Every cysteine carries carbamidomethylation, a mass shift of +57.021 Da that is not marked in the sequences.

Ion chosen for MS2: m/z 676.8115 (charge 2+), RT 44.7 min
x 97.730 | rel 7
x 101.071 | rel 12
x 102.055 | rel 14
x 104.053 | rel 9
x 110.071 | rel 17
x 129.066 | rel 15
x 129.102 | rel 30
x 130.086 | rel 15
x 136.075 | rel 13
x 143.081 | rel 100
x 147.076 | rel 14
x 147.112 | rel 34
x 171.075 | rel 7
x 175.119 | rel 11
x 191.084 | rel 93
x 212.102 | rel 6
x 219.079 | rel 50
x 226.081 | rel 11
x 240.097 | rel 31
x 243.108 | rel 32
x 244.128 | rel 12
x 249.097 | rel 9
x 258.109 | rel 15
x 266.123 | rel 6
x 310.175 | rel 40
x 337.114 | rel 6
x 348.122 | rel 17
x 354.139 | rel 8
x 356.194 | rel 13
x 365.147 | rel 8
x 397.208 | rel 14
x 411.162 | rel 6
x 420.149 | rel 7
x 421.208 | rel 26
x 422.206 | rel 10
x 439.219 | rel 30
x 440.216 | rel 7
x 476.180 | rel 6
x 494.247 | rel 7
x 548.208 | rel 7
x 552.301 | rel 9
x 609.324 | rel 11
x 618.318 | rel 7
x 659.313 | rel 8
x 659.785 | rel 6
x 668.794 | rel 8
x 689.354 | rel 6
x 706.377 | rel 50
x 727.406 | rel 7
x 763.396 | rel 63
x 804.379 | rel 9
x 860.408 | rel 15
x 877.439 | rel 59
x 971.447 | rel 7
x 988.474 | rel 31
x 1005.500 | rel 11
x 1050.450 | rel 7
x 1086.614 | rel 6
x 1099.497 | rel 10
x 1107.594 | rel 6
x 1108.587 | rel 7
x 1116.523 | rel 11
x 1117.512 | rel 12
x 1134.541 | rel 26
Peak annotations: 147.112 is y1 +K | 310.175 is y2 +Y | 439.219 is y3 +E | 552.301 is y4 +L | 609.324 is y5 +G | 706.377 is y6 +P | 763.396 is y7 +G | 877.439 is y8 +N | 1005.500 is y9 +Q | 1134.541 is y10 +E | 219.079 is b2 +SM | 348.122 is b3 +E | 476.180 is b4 +Q | 129.102 is y1-H2O | 130.086 is y1-NH3 | 421.208 is y3-H2O | 689.354 is y6-NH3 | 860.408 is y8-NH3 | 988.474 is y9-NH3 | 494.247 is y9-H2O++ | 1116.523 is y10-H2O | 1117.512 is y10-NH3 | 191.084 is a2 | 212.102 is internal GPG | 240.097 is internal EQ-H2O | 243.108 is internal QN | 258.109 is internal EQ | 397.208 is internal PGLE | 101.071 is imm. Q | 102.055 is imm. E | 104.053 is imm. M | 136.075 is imm. Y
Leading candidate: SMEQNGPGLEYK 99%
Elemental formula: C57H89N15O21S; Calculated monoisotopic mass: 1351.6078 Da; Mass error: +0.5 ppm; Intensity explained: 68%; Bond coverage: 10 of 11; Protein match: Neural cell adhesion molecule L1-like protein (Chl1, P70232); Location: 737-748; Observed mass: 1351.608 Da

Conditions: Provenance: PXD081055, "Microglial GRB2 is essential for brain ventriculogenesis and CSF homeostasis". The origin of the sample is Mus musculus. Experimental condition: material: whole brain; genotype: microglia-specific Grb2 knockout (Cx3cr1-Cre Grb2 fl/fl); health: hydrocephalus. Cleavage enzyme: trypsin. Instrument: Q Exactive Plus (fragmentation by HCD).